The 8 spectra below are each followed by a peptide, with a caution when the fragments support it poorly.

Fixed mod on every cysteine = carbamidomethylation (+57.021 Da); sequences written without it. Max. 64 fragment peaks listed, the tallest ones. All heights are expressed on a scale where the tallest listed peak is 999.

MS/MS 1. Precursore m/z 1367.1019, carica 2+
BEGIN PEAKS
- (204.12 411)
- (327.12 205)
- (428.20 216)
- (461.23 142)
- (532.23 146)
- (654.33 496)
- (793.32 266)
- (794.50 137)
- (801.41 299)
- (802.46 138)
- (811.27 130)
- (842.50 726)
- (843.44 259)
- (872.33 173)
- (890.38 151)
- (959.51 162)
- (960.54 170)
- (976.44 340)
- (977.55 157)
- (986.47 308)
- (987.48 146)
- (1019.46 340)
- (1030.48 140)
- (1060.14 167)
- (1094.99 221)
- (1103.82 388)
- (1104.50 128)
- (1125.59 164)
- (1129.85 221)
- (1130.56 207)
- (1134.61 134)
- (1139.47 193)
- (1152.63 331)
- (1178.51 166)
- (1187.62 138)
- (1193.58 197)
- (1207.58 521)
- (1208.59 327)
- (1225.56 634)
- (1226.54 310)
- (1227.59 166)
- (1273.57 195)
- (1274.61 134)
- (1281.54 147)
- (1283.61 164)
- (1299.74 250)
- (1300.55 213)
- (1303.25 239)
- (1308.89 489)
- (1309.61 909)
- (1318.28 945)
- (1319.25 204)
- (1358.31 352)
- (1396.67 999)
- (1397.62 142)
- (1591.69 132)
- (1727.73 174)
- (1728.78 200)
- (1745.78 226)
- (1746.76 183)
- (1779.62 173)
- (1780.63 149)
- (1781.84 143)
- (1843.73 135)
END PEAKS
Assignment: GEGDAPFSEPGTTSTQR[Label:13C(6)15N(4)]PSS[Phospho]PETATK[Label:13C(6)15N(2)], 80%; or GEGDAPFSEPGTTSTQR[Label:13C(6)15N(4)]PS[Phospho]SPETATK[Label:13C(6)15N(2)], 15%
Same sequence; the site is what is uncertain.
Peak assignments under the best match:
BEGIN PEAKS
- (204.12 411) <unknown>
- (327.12 205) <y(3)>
- (428.20 216) <y(4)>
- (461.23 142) <unknown>
- (532.23 146) <unknown>
- (654.33 496) <y(6)>
- (793.32 266) <unknown>
- (794.50 137) <unknown>
- (801.41 299) <unknown>
- (802.46 138) <unknown>
- (811.27 130) <unknown>
- (842.50 726) <unknown>
- (843.44 259) <unknown>
- (872.33 173) <b(9)-H2O>
- (890.38 151) <b(9)>
- (959.51 162) <a(10)>
- (960.54 170) <unknown>
- (976.44 340) <unknown>
- (977.55 157) <unknown>
- (986.47 308) <unknown>
- (987.48 146) <unknown>
- (1019.46 340) <unknown>
- (1030.48 140) <y(19)++>
- (1060.14 167) <unknown>
- (1094.99 221) <unknown>
- (1103.82 388) <y(21)-H3PO4++ or y(20)++>
- (1104.50 128) <unknown>
- (1125.59 164) <unknown>
- (1129.85 221) <unknown>
- (1130.56 207) <unknown>
- (1134.61 134) <unknown>
- (1139.47 193) <unknown>
- (1152.63 331) <y(21)++>
- (1178.51 166) <unknown>
- (1187.62 138) <unknown>
- (1193.58 197) <unknown>
- (1207.58 521) <unknown>
- (1208.59 327) <unknown>
- (1225.56 634) <y(24)-H3PO4++>
- (1226.54 310) <unknown>
- (1227.59 166) <unknown>
- (1273.57 195) <unknown>
- (1274.61 134) <unknown>
- (1281.54 147) <unknown>
- (1283.61 164) <unknown>
- (1299.74 250) <y(11)>
- (1300.55 213) <y(11) iso1>
- (1303.25 239) <unknown>
- (1308.89 489) <unknown>
- (1309.61 909) <unknown>
- (1318.28 945) <parent-H3PO4++>
- (1319.25 204) <unknown>
- (1358.31 352) <parent-H2O++>
- (1396.67 999) <unknown>
- (1397.62 142) <unknown>
- (1591.69 132) <y(15)-H3PO4>
- (1727.73 174) <unknown>
- (1728.78 200) <unknown>
- (1745.78 226) <y(17)-H3PO4>
- (1746.76 183) <unknown>
- (1779.62 173) <unknown>
- (1780.63 149) <unknown>
- (1781.84 143) <unknown>
- (1843.73 135) <y(17)>
END PEAKS

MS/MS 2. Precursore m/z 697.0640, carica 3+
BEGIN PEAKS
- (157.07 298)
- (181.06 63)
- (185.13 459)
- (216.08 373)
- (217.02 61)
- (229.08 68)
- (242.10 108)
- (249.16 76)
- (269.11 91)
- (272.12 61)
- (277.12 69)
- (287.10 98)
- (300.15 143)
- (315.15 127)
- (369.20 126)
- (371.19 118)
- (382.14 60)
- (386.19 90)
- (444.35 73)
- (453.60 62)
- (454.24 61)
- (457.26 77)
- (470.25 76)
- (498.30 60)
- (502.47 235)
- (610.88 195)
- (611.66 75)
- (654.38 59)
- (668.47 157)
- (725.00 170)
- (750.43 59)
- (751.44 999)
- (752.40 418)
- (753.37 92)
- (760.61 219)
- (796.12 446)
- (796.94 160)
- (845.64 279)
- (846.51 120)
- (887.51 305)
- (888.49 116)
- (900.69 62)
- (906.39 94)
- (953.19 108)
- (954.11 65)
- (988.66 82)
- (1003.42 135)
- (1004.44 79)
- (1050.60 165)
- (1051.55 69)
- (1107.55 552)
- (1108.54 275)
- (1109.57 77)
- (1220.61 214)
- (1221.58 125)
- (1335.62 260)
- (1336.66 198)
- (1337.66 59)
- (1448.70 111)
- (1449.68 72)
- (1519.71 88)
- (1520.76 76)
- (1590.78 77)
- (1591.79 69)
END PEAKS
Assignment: IASQVAALDLGYK[Label:13C(6)15N(2)]PGVEAIR[Label:13C(6)15N(4)], 99%
Peak assignments:
BEGIN PEAKS
- (157.07 298) <a(2)>
- (181.06 63) <unknown>
- (185.13 459) <y(1) or b(2)>
- (216.08 373) <unknown>
- (217.02 61) <unknown>
- (229.08 68) <unknown>
- (242.10 108) <unknown>
- (249.16 76) <unknown>
- (269.11 91) <unknown>
- (272.12 61) <b(3)>
- (277.12 69) <unknown>
- (287.10 98) <unknown>
- (300.15 143) <unknown>
- (315.15 127) <unknown>
- (369.20 126) <y(3)>
- (371.19 118) <unknown>
- (382.14 60) <b(4)-H2O>
- (386.19 90) <unknown>
- (444.35 73) <y(8)++>
- (453.60 62) <unknown>
- (454.24 61) <unknown>
- (457.26 77) <unknown>
- (470.25 76) <unknown>
- (498.30 60) <y(4)>
- (502.47 235) <unknown>
- (610.88 195) <y(11)++>
- (611.66 75) <unknown>
- (654.38 59) <y(6)>
- (668.47 157) <y(12)++>
- (725.00 170) <y(13)++>
- (750.43 59) <unknown>
- (751.44 999) <y(7)>
- (752.40 418) <y(7) iso1>
- (753.37 92) <unknown>
- (760.61 219) <y(14)++>
- (796.12 446) <y(15)++>
- (796.94 160) <unknown>
- (845.64 279) <y(16)++>
- (846.51 120) <unknown>
- (887.51 305) <y(8)>
- (888.49 116) <y(8) iso1>
- (900.69 62) <y(17)-H2O++>
- (906.39 94) <unknown>
- (953.19 108) <y(18)++ or b(19)++>
- (954.11 65) <unknown>
- (988.66 82) <y(19)++>
- (1003.42 135) <unknown>
- (1004.44 79) <unknown>
- (1050.60 165) <y(9)>
- (1051.55 69) <y(9) iso1>
- (1107.55 552) <y(10)>
- (1108.54 275) <y(10) iso1>
- (1109.57 77) <unknown>
- (1220.61 214) <y(11)>
- (1221.58 125) <y(11) iso1>
- (1335.62 260) <y(12)>
- (1336.66 198) <y(12) iso1>
- (1337.66 59) <unknown>
- (1448.70 111) <y(13)>
- (1449.68 72) <y(13) iso1>
- (1519.71 88) <y(14)>
- (1520.76 76) <y(14) iso1>
- (1590.78 77) <y(15)>
- (1591.79 69) <unknown>
END PEAKS

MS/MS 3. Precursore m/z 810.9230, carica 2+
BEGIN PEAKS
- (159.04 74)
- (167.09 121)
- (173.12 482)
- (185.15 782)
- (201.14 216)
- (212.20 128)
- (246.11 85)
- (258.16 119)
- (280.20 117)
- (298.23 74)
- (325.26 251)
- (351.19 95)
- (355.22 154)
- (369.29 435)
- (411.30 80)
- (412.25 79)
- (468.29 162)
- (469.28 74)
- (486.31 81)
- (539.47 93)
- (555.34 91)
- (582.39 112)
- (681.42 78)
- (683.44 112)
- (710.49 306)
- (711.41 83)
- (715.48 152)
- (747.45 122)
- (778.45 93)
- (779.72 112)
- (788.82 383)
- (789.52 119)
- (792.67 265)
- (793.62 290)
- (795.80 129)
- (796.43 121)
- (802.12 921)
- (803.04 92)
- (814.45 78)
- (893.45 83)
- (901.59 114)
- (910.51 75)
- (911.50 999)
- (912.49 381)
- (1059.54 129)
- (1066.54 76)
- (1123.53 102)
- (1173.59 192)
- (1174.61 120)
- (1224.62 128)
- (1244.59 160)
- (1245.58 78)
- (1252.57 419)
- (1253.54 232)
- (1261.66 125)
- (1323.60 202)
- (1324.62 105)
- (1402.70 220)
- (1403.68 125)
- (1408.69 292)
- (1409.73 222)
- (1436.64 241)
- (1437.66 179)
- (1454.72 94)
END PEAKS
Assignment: SIGTANR[Label:13C(6)15N(4)]PMGAGEALR[Label:13C(6)15N(4)], 99%
Peak assignments:
BEGIN PEAKS
- (159.04 74) <unknown>
- (167.09 121) <y(1)-H2O>
- (173.12 482) <a(2)>
- (185.15 782) <y(1)>
- (201.14 216) <b(2)>
- (212.20 128) <unknown>
- (246.11 85) <unknown>
- (258.16 119) <b(3)>
- (280.20 117) <y(2)-H2O>
- (298.23 74) <y(2)>
- (325.26 251) <unknown>
- (351.19 95) <y(3)-H2O>
- (355.22 154) <unknown>
- (369.29 435) <y(3)>
- (411.30 80) <unknown>
- (412.25 79) <unknown>
- (468.29 162) <unknown>
- (469.28 74) <unknown>
- (486.31 81) <unknown>
- (539.47 93) <y(10)++>
- (555.34 91) <y(5)>
- (582.39 112) <unknown>
- (681.42 78) <unknown>
- (683.44 112) <y(7)>
- (710.49 306) <b(7)>
- (711.41 83) <b(7) iso1>
- (715.48 152) <unknown>
- (747.45 122) <unknown>
- (778.45 93) <unknown>
- (779.72 112) <unknown>
- (788.82 383) <unknown>
- (789.52 119) <b(8)-H2O>
- (792.67 265) <unknown>
- (793.62 290) <unknown>
- (795.80 129) <unknown>
- (796.43 121) <y(8)-H2O>
- (802.12 921) <parent-H2O++>
- (803.04 92) <unknown>
- (814.45 78) <y(8)>
- (893.45 83) <y(9)-H2O>
- (901.59 114) <unknown>
- (910.51 75) <a(9)>
- (911.50 999) <y(9)>
- (912.49 381) <y(9) iso1>
- (1059.54 129) <y(10)-H2O>
- (1066.54 76) <b(11)>
- (1123.53 102) <b(12)>
- (1173.59 192) <y(11)-H2O>
- (1174.61 120) <unknown>
- (1224.62 128) <a(13)>
- (1244.59 160) <unknown>
- (1245.58 78) <unknown>
- (1252.57 419) <b(13)>
- (1253.54 232) <b(13) iso1>
- (1261.66 125) <unknown>
- (1323.60 202) <b(14)>
- (1324.62 105) <b(14) iso1>
- (1402.70 220) <y(14)-H2O>
- (1403.68 125) <unknown>
- (1408.69 292) <a(15)>
- (1409.73 222) <unknown>
- (1436.64 241) <b(15)>
- (1437.66 179) <b(15) iso1>
- (1454.72 94) <unknown>
END PEAKS

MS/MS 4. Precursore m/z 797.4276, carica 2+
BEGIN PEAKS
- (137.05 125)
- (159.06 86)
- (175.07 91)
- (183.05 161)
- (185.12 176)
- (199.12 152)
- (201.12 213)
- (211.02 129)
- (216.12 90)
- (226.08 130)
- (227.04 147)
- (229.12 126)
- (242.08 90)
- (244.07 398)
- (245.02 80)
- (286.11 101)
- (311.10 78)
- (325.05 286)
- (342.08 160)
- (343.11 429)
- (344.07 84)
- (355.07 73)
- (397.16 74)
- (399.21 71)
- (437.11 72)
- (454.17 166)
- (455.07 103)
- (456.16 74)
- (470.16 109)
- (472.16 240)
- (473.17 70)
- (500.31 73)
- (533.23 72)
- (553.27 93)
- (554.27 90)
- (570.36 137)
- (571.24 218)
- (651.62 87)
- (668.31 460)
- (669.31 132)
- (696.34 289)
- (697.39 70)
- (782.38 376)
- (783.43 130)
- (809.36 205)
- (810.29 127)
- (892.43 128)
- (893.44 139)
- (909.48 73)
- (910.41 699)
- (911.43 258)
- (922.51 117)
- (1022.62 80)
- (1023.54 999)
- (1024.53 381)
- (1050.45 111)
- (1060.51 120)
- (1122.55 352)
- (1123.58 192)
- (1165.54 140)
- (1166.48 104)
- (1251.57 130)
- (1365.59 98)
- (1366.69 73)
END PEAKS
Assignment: EVNEVIQNPATITR[Label:13C(6)15N(4)], 99%
Peak assignments:
BEGIN PEAKS
- (137.05 125) <unknown>
- (159.06 86) <unknown>
- (175.07 91) <unknown>
- (183.05 161) <unknown>
- (185.12 176) <y(1)>
- (199.12 152) <unknown>
- (201.12 213) <a(2)>
- (211.02 129) <b(2)-H2O>
- (216.12 90) <unknown>
- (226.08 130) <unknown>
- (227.04 147) <unknown>
- (229.12 126) <b(2)>
- (242.08 90) <unknown>
- (244.07 398) <unknown>
- (245.02 80) <unknown>
- (286.11 101) <y(2)>
- (311.10 78) <unknown>
- (325.05 286) <b(3)-H2O>
- (342.08 160) <unknown>
- (343.11 429) <b(3)>
- (344.07 84) <unknown>
- (355.07 73) <unknown>
- (397.16 74) <unknown>
- (399.21 71) <y(3)>
- (437.11 72) <unknown>
- (454.17 166) <b(4)-H2O>
- (455.07 103) <unknown>
- (456.16 74) <unknown>
- (470.16 109) <unknown>
- (472.16 240) <b(4)>
- (473.17 70) <b(4) iso1>
- (500.31 73) <y(4)>
- (533.23 72) <unknown>
- (553.27 93) <y(5)-H2O or b(5)-H2O>
- (554.27 90) <unknown>
- (570.36 137) <unknown>
- (571.24 218) <b(5) or y(5)>
- (651.62 87) <unknown>
- (668.31 460) <y(6)>
- (669.31 132) <y(6) iso1>
- (696.34 289) <unknown>
- (697.39 70) <unknown>
- (782.38 376) <y(7)>
- (783.43 130) <y(7) iso1>
- (809.36 205) <unknown>
- (810.29 127) <unknown>
- (892.43 128) <y(8)-H2O>
- (893.44 139) <y(8)-NH3>
- (909.48 73) <b(8)-NH3>
- (910.41 699) <y(8)>
- (911.43 258) <y(8) iso1>
- (922.51 117) <unknown>
- (1022.62 80) <unknown>
- (1023.54 999) <y(9)>
- (1024.53 381) <y(9) iso1>
- (1050.45 111) <unknown>
- (1060.51 120) <unknown>
- (1122.55 352) <y(10)>
- (1123.58 192) <y(10) iso1>
- (1165.54 140) <unknown>
- (1166.48 104) <unknown>
- (1251.57 130) <y(11)>
- (1365.59 98) <y(12)>
- (1366.69 73) <y(12) iso1>
END PEAKS

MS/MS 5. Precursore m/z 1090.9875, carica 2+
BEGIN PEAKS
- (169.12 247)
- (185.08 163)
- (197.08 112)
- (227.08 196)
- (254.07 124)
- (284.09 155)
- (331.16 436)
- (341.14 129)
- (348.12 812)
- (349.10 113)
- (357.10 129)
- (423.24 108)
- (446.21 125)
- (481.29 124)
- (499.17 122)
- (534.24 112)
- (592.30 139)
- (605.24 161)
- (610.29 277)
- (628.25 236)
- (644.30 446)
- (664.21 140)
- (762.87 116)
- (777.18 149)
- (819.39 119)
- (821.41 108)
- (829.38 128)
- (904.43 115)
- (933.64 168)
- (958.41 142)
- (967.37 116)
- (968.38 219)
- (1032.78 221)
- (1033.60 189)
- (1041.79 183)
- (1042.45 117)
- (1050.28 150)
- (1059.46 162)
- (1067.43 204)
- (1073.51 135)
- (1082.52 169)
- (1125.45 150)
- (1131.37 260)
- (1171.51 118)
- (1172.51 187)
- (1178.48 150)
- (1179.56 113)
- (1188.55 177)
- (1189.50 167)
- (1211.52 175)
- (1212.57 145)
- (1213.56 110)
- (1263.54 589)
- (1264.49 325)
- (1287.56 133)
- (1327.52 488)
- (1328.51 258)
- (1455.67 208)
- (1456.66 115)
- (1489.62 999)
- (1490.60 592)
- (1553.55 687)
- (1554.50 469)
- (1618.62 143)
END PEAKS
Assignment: GPVSGTEPEPVYSM[Oxidation]EAADYR[Label:13C(6)15N(4)], 99%
Peak assignments:
BEGIN PEAKS
- (169.12 247) <unknown>
- (185.08 163) <y(1)>
- (197.08 112) <unknown>
- (227.08 196) <unknown>
- (254.07 124) <b(3)>
- (284.09 155) <unknown>
- (331.16 436) <unknown>
- (341.14 129) <b(4)>
- (348.12 812) <y(2)>
- (349.10 113) <unknown>
- (357.10 129) <unknown>
- (423.24 108) <unknown>
- (446.21 125) <y(3)-NH3>
- (481.29 124) <b(6)-H2O>
- (499.17 122) <b(6)>
- (534.24 112) <y(4)>
- (592.30 139) <unknown>
- (605.24 161) <y(5)>
- (610.29 277) <b(7)-H2O>
- (628.25 236) <b(7)>
- (644.30 446) <unknown>
- (664.21 140) <y(11)++>
- (762.87 116) <unknown>
- (777.18 149) <unknown>
- (819.39 119) <unknown>
- (821.41 108) <unknown>
- (829.38 128) <unknown>
- (904.43 115) <unknown>
- (933.64 168) <unknown>
- (958.41 142) <unknown>
- (967.37 116) <unknown>
- (968.38 219) <y(8)>
- (1032.78 221) <unknown>
- (1033.60 189) <unknown>
- (1041.79 183) <unknown>
- (1042.45 117) <unknown>
- (1050.28 150) <unknown>
- (1059.46 162) <unknown>
- (1067.43 204) <unknown>
- (1073.51 135) <unknown>
- (1082.52 169) <unknown>
- (1125.45 150) <unknown>
- (1131.37 260) <y(9)>
- (1171.51 118) <unknown>
- (1172.51 187) <unknown>
- (1178.48 150) <unknown>
- (1179.56 113) <unknown>
- (1188.55 177) <unknown>
- (1189.50 167) <unknown>
- (1211.52 175) <unknown>
- (1212.57 145) <unknown>
- (1213.56 110) <unknown>
- (1263.54 589) <unknown>
- (1264.49 325) <unknown>
- (1287.56 133) <unknown>
- (1327.52 488) <y(11)>
- (1328.51 258) <y(11) iso1>
- (1455.67 208) <unknown>
- (1456.66 115) <unknown>
- (1489.62 999) <unknown>
- (1490.60 592) <unknown>
- (1553.55 687) <y(13)>
- (1554.50 469) <y(13) iso1>
- (1618.62 143) <unknown>
END PEAKS

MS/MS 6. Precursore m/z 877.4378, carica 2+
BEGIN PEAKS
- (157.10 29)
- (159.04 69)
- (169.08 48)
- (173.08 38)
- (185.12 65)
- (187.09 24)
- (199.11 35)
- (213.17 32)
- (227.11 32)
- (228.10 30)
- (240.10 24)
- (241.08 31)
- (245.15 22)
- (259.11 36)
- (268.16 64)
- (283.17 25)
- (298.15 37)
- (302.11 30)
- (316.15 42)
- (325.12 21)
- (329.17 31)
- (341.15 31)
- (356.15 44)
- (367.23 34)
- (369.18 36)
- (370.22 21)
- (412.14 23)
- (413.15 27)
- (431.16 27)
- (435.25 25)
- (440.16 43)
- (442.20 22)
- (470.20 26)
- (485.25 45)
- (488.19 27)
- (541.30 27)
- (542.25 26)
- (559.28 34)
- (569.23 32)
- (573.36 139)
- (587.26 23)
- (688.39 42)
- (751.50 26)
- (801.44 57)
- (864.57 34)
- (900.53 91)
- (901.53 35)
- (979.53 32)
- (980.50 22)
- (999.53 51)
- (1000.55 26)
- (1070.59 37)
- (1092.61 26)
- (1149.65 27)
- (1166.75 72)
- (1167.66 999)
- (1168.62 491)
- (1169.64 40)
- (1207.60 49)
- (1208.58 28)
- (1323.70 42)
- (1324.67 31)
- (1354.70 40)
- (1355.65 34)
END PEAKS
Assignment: GDEEGVPAVVIDMSGLR[Label:13C(6)15N(4)], 99%
Peak assignments:
BEGIN PEAKS
- (157.10 29) <unknown>
- (159.04 69) <unknown>
- (169.08 48) <unknown>
- (173.08 38) <b(2)>
- (185.12 65) <y(1)>
- (187.09 24) <unknown>
- (199.11 35) <unknown>
- (213.17 32) <unknown>
- (227.11 32) <unknown>
- (228.10 30) <unknown>
- (240.10 24) <unknown>
- (241.08 31) <unknown>
- (245.15 22) <unknown>
- (259.11 36) <unknown>
- (268.16 64) <unknown>
- (283.17 25) <unknown>
- (298.15 37) <y(2)>
- (302.11 30) <b(3)>
- (316.15 42) <unknown>
- (325.12 21) <unknown>
- (329.17 31) <unknown>
- (341.15 31) <unknown>
- (356.15 44) <unknown>
- (367.23 34) <unknown>
- (369.18 36) <unknown>
- (370.22 21) <unknown>
- (412.14 23) <unknown>
- (413.15 27) <b(4)-H2O>
- (431.16 27) <b(4)>
- (435.25 25) <unknown>
- (440.16 43) <unknown>
- (442.20 22) <y(4)>
- (470.20 26) <b(5)-H2O>
- (485.25 45) <unknown>
- (488.19 27) <b(5)>
- (541.30 27) <unknown>
- (542.25 26) <unknown>
- (559.28 34) <a(6)>
- (569.23 32) <b(6)-H2O>
- (573.36 139) <y(5)>
- (587.26 23) <b(6)>
- (688.39 42) <y(6)>
- (751.50 26) <unknown>
- (801.44 57) <y(7)>
- (864.57 34) <unknown>
- (900.53 91) <y(8)>
- (901.53 35) <y(8) iso1>
- (979.53 32) <unknown>
- (980.50 22) <unknown>
- (999.53 51) <y(9)>
- (1000.55 26) <y(9) iso1>
- (1070.59 37) <y(10)>
- (1092.61 26) <unknown>
- (1149.65 27) <y(11)-H2O>
- (1166.75 72) <unknown>
- (1167.66 999) <y(11)>
- (1168.62 491) <y(11) iso1>
- (1169.64 40) <unknown>
- (1207.60 49) <unknown>
- (1208.58 28) <unknown>
- (1323.70 42) <y(13)>
- (1324.67 31) <y(13) iso1>
- (1354.70 40) <unknown>
- (1355.65 34) <unknown>
END PEAKS

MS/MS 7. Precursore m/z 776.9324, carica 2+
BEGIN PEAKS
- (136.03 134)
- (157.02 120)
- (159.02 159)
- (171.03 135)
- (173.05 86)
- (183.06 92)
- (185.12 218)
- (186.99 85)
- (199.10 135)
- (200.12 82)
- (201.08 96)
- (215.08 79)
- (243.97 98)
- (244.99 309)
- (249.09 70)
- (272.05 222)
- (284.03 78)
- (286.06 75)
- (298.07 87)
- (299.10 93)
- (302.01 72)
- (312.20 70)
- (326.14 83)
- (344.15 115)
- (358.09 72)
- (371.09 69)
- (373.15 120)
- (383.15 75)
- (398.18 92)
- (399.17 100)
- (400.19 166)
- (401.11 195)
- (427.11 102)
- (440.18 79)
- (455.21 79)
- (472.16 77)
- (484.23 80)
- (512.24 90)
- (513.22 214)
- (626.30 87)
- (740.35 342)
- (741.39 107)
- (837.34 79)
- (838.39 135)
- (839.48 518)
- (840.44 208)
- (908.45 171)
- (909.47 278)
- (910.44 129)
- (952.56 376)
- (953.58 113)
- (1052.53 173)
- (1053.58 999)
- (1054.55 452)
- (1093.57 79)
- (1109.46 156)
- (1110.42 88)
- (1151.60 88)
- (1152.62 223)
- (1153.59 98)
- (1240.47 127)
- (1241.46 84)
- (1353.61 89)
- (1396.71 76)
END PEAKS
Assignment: GVDEVTIVNILTNR[Label:13C(6)15N(4)], 99%
Peak assignments:
BEGIN PEAKS
- (136.03 134) <unknown>
- (157.02 120) <b(2)>
- (159.02 159) <unknown>
- (171.03 135) <unknown>
- (173.05 86) <unknown>
- (183.06 92) <unknown>
- (185.12 218) <y(1)>
- (186.99 85) <unknown>
- (199.10 135) <unknown>
- (200.12 82) <unknown>
- (201.08 96) <unknown>
- (215.08 79) <unknown>
- (243.97 98) <a(3)>
- (244.99 309) <unknown>
- (249.09 70) <unknown>
- (272.05 222) <b(3)>
- (284.03 78) <unknown>
- (286.06 75) <unknown>
- (298.07 87) <unknown>
- (299.10 93) <y(2)>
- (302.01 72) <unknown>
- (312.20 70) <unknown>
- (326.14 83) <unknown>
- (344.15 115) <unknown>
- (358.09 72) <unknown>
- (371.09 69) <unknown>
- (373.15 120) <a(4)>
- (383.15 75) <unknown>
- (398.18 92) <unknown>
- (399.17 100) <unknown>
- (400.19 166) <y(3)>
- (401.11 195) <b(4)>
- (427.11 102) <unknown>
- (440.18 79) <unknown>
- (455.21 79) <unknown>
- (472.16 77) <a(5)>
- (484.23 80) <unknown>
- (512.24 90) <unknown>
- (513.22 214) <y(4)>
- (626.30 87) <y(5)>
- (740.35 342) <y(6)>
- (741.39 107) <y(6) iso1>
- (837.34 79) <unknown>
- (838.39 135) <unknown>
- (839.48 518) <y(7)>
- (840.44 208) <y(7) iso1>
- (908.45 171) <unknown>
- (909.47 278) <b(9)-H2O>
- (910.44 129) <unknown>
- (952.56 376) <y(8)>
- (953.58 113) <y(8) iso1>
- (1052.53 173) <unknown>
- (1053.58 999) <y(9)>
- (1054.55 452) <y(9) iso1>
- (1093.57 79) <unknown>
- (1109.46 156) <unknown>
- (1110.42 88) <unknown>
- (1151.60 88) <unknown>
- (1152.62 223) <y(10)>
- (1153.59 98) <unknown>
- (1240.47 127) <unknown>
- (1241.46 84) <unknown>
- (1353.61 89) <unknown>
- (1396.71 76) <y(12)>
END PEAKS

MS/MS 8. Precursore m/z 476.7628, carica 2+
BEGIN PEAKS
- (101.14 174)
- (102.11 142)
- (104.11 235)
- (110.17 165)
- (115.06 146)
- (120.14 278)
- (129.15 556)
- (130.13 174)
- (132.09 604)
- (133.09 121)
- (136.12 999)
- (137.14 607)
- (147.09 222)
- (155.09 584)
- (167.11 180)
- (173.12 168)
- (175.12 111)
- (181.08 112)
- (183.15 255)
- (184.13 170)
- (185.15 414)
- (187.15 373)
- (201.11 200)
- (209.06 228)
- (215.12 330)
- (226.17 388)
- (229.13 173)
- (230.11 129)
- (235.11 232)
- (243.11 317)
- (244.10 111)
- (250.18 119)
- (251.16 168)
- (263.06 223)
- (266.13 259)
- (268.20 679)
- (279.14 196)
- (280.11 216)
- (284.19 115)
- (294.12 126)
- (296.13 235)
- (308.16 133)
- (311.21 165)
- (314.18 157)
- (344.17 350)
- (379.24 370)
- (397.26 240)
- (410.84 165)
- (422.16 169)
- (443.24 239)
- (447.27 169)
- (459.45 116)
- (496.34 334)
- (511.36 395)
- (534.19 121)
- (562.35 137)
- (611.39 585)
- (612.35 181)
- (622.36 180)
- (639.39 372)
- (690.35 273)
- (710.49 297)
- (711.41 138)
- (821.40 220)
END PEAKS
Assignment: NQVDVEIK[Label:13C(6)15N(2)], 99%
Peak assignments:
BEGIN PEAKS
- (101.14 174) <unknown>
- (102.11 142) <unknown>
- (104.11 235) <unknown>
- (110.17 165) <unknown>
- (115.06 146) <unknown>
- (120.14 278) <unknown>
- (129.15 556) <unknown>
- (130.13 174) <unknown>
- (132.09 604) <unknown>
- (133.09 121) <unknown>
- (136.12 999) <unknown>
- (137.14 607) <unknown>
- (147.09 222) <unknown>
- (155.09 584) <y(1)>
- (167.11 180) <unknown>
- (173.12 168) <unknown>
- (175.12 111) <unknown>
- (181.08 112) <unknown>
- (183.15 255) <unknown>
- (184.13 170) <unknown>
- (185.15 414) <unknown>
- (187.15 373) <unknown>
- (201.11 200) <unknown>
- (209.06 228) <unknown>
- (215.12 330) <a(2)>
- (226.17 388) <b(2)-NH3>
- (229.13 173) <unknown>
- (230.11 129) <unknown>
- (235.11 232) <unknown>
- (243.11 317) <b(2)>
- (244.10 111) <unknown>
- (250.18 119) <y(2)-H2O>
- (251.16 168) <y(2)-NH3>
- (263.06 223) <unknown>
- (266.13 259) <unknown>
- (268.20 679) <y(2)>
- (279.14 196) <unknown>
- (280.11 216) <unknown>
- (284.19 115) <unknown>
- (294.12 126) <unknown>
- (296.13 235) <unknown>
- (308.16 133) <unknown>
- (311.21 165) <unknown>
- (314.18 157) <a(3)>
- (344.17 350) <unknown>
- (379.24 370) <unknown>
- (397.26 240) <y(3)>
- (410.84 165) <unknown>
- (422.16 169) <unknown>
- (443.24 239) <unknown>
- (447.27 169) <unknown>
- (459.45 116) <unknown>
- (496.34 334) <y(4)>
- (511.36 395) <unknown>
- (534.19 121) <unknown>
- (562.35 137) <unknown>
- (611.39 585) <y(5)>
- (612.35 181) <y(5) iso1>
- (622.36 180) <unknown>
- (639.39 372) <unknown>
- (690.35 273) <unknown>
- (710.49 297) <y(6)>
- (711.41 138) <y(6) iso1>
- (821.40 220) <unknown>
END PEAKS

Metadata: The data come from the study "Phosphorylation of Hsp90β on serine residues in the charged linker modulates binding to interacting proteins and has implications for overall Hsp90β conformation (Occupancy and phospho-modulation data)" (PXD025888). organism=Homo sapiens. Tandem mass spectra were obtained on Orbitrap Fusion. Fragment masses are of low resolution, good to about 0.5 m/z.